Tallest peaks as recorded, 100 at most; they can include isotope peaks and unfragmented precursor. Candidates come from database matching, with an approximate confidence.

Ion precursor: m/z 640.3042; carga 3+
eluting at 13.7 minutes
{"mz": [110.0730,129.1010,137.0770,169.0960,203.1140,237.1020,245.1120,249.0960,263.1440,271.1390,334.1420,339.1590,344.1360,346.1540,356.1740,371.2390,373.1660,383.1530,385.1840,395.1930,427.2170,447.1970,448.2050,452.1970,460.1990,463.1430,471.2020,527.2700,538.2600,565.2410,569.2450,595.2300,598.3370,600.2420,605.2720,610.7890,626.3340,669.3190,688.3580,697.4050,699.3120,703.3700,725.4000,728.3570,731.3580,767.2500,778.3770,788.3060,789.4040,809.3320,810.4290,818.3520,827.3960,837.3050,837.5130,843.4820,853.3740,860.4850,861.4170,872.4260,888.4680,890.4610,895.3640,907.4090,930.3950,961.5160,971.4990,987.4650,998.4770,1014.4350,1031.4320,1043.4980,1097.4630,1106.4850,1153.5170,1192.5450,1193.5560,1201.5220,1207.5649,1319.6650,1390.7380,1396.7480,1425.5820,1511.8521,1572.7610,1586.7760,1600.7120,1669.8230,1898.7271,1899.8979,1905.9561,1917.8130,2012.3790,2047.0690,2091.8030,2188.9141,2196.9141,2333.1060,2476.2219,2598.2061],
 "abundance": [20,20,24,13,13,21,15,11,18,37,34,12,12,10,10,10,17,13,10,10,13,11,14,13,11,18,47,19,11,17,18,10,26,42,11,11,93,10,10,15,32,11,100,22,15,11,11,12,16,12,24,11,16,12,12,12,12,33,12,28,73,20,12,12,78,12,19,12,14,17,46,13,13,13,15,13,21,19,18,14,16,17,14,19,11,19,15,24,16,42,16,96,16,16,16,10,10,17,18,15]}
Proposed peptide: VPRSGEVYTCQVEHPSM
Match confidence: confident, 99%
Chemical formula: C81H127N23O27S2
Calculated mass: 1917.8713 Da
Precursor mass error: +10.1 ppm
Explained intensity: 35%
Cleavages seen: 9 of 16
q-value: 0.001
Species: Homo sapiens
Measured neutral mass: 1917.891 Da
Peak annotations: 110.07 = imm(H); 334.14 = y3; 471.20 = y4; 538.26 = b10-17^2+; 598.34 = a6; 600.24 = y5; 610.79 = b11^2+; 626.33 = b6; 697.41 = a7; 699.31 = y6; 725.40 = b7; 809.33 = y7-18; 827.40 = y7; 853.37 = y15-17^2+; 888.47 = b8; 930.40 = y8; 971.50 = b9-18; 1014.44 = y9-17; 1031.43 = y9; 1319.67 = b12

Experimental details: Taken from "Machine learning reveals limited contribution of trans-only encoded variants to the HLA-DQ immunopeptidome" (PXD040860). Sample organism: Homo sapiens. Recorded for this sample: run type: fraction series; strain: IHW09093; material: HLA-homozygous B lymphoblastoid cells; medium: RPMI with 15% fetal bovine serum and sodium pyruvate; extract: HLA-DQ-bound peptides (SPVL3 antibody affinity eluate); fraction: RP-HPLC fraction 20. Digestion enzyme: none used. The instrument in this experiment was TripleTOF 5600.